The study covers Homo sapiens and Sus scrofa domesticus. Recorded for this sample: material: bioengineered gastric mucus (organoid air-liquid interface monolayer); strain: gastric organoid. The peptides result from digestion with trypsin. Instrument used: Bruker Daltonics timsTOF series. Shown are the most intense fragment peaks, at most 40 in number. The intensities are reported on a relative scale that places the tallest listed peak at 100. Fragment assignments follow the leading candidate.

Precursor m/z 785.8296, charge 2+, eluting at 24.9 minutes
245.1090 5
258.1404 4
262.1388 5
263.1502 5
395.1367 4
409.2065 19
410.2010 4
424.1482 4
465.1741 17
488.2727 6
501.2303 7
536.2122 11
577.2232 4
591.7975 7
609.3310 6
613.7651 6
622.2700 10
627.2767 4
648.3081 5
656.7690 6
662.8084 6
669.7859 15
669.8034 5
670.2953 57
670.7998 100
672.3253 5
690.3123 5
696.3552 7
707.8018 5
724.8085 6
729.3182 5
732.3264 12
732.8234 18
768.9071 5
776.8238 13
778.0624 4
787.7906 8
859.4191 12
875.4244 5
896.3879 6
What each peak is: no ion series assigned
Match: no reliable match
Precursor neutral mass: 1569.645 Da